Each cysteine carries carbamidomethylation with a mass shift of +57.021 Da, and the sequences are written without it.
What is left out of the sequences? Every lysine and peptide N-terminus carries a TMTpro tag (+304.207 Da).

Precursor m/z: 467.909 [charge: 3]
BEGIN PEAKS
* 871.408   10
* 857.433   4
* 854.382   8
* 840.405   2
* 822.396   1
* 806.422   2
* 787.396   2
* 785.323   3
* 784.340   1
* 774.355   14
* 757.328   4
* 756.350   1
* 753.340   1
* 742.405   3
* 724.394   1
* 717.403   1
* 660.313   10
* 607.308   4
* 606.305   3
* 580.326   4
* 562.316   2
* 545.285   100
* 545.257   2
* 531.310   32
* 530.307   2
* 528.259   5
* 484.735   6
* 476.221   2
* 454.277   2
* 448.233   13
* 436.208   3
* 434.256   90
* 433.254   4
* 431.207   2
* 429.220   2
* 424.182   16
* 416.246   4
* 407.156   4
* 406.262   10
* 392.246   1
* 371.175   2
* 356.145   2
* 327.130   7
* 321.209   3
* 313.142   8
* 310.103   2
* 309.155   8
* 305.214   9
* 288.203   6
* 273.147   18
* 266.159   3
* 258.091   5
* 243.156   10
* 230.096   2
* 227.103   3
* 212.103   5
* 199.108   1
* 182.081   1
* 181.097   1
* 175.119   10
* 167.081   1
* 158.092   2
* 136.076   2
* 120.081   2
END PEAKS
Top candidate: EPPNDPCLR
Assignment confidence: 0.99
Alternative assignments: none in contention
PTMs: only the fixed ones | Intensity explained: 83% | Bond coverage: 8 of 8 | Source protein: Cytoplasmic FMR1-interacting protein 2 (Cyfip2, Q5SQX6) | Residues whose order the peaks leave open: none
Ions assigned: {"158.092": "y(1)-NH3", "175.119": "y(1)", "212.103": "internal PN", "230.096": "internal PC-CO", "258.091": "internal PC", "273.147": "y(4)²⁺", "288.203": "y(2)", "305.214": "whole tag", "309.155": "internal PPN", "327.130": "internal PND", "371.175": "internal PCL", "406.262": "a(1)", "424.182": "internal PPND", "431.207": "y(3)-NH3", "434.256": "b(1)", "436.208": "y(7)²⁺", "448.233": "y(3)", "476.221": "y(8)-NH3²⁺", "484.735": "y(8)²⁺", "528.259": "y(4)-NH3", "531.310": "b(2)", "545.285": "y(4)", "660.313": "y(5)", "724.394": "b(4)-H2O", "742.405": "b(4)", "756.350": "y(6)-H2O", "757.328": "y(6)-NH3", "774.355": "y(6)", "840.405": "b(5)-NH3", "854.382": "y(7)-NH3", "857.433": "b(5)", "871.408": "y(7)"}

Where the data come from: The origin of the sample is Mus musculus. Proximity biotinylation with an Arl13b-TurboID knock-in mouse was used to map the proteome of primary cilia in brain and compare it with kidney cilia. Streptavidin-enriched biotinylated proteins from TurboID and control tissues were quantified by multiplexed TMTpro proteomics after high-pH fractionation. Experimental condition: extract: streptavidin-enriched biotinylated proteins; fraction: fraction 1. Proteolysis was carried out with trypsin. Precursor fragmentation: HCD.